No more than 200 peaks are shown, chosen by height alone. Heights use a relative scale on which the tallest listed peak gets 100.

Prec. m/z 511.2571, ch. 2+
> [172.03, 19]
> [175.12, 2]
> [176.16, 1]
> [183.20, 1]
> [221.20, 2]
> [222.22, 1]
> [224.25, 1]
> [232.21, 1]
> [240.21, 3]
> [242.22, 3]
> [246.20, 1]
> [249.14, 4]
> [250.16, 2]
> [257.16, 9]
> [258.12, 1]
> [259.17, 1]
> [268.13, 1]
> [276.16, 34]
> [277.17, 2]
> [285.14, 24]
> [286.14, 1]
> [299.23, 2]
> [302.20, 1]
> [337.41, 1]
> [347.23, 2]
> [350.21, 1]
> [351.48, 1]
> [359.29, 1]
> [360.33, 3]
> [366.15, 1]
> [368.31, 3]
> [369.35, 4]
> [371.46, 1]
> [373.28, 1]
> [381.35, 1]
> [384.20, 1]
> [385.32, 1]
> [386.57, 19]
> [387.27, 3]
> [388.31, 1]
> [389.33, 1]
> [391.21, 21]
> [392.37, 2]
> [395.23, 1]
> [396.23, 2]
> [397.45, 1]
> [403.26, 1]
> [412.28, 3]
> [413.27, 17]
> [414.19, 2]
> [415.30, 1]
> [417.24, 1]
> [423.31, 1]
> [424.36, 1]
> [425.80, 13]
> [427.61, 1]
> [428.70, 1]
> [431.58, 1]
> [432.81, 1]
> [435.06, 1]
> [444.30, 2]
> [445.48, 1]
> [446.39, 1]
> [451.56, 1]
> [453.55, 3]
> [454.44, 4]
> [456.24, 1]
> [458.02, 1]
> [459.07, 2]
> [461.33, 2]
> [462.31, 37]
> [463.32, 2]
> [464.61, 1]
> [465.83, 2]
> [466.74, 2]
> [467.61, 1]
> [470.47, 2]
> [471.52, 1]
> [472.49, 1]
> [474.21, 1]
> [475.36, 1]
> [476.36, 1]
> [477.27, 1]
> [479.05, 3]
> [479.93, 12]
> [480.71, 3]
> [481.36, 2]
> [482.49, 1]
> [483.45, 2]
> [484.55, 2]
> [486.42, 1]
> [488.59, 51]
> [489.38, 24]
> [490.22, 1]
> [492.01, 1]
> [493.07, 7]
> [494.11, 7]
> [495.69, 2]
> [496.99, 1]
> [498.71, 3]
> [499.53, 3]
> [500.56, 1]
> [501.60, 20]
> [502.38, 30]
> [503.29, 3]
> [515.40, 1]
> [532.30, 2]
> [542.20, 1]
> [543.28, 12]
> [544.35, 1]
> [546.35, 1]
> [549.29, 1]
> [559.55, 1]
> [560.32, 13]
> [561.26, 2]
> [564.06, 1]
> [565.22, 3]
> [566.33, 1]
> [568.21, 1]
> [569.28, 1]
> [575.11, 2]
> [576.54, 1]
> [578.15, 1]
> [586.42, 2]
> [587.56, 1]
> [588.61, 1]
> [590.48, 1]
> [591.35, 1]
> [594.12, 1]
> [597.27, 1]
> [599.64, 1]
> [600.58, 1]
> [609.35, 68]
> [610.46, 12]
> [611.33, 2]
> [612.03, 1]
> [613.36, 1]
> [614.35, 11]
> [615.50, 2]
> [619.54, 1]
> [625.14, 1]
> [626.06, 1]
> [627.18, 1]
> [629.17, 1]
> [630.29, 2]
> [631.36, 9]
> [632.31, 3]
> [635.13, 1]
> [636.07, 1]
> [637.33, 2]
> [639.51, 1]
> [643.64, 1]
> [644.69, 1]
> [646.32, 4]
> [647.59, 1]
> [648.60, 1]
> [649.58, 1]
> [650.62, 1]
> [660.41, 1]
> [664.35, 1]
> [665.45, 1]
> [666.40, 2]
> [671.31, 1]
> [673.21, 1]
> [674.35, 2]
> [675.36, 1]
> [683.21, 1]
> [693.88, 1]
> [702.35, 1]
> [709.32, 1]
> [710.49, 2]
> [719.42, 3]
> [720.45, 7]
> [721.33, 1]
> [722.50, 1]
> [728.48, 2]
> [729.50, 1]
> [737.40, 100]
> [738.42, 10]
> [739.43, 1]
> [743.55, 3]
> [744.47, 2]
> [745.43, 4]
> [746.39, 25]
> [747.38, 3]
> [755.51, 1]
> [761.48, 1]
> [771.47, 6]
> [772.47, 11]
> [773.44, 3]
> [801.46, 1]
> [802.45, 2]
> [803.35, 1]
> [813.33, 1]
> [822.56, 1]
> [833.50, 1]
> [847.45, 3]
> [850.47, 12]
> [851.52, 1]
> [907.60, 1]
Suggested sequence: (cam)-GGIQFADTR 90%
Elemental formula: C43H68N14O15
Monoisotopic mass: 1020.4989 Da
Intensity explained: 58%
Bonds covered: 7 of 8
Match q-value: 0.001
Protein: Proteasome subunit alpha (prcA, P9WHU1)
Interpreted peaks: 737.40: y(6), 609.35: y(5), 462.31: y(4), 276.16: y(2), 502.38: precursor-H2O²⁺, 746.39: b(7), 285.14: b(3), 391.21: y(3), 172.03: b(2), 413.27: b(4), 560.32: b(5), 425.80: y(7)²⁺, 610.46: y(5)+i, 850.47: y(7), 543.28: b(5)-NH3, 614.35: b(6)-NH3, 738.42: y(6)+i, 257.16: a(3), 631.36: b(6), 720.45: y(6)-NH3, 369.35: y(6)²⁺, 719.42: y(6)-H2O, 747.38: b(7)+i, 847.45: b(8), 632.31: b(6)+i, 463.32: y(4)+i, 396.23: b(4)-NH3, 175.12: y(1), 392.37: y(3)+i, 561.26: b(5)+i, 615.50: b(6)-NH3+i, 414.19: b(4)+i, 851.52: y(7)+i, 544.35: b(5)-NH3+i, 721.33: y(6)-NH3+i

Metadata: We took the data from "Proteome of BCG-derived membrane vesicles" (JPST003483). The biological material was derived from Mycobacterium tuberculosis variant bovis BCG. Sample details: strain: BCG; material: membrane vesicles; extract: SDS-PAGE in-gel tryptic digest. Proteins were subjected to digestion with trypsin. Data acquired on LTQ Orbitrap Velos Pro. Fragments were measured at unit resolution, so match them within 0.5 m/z.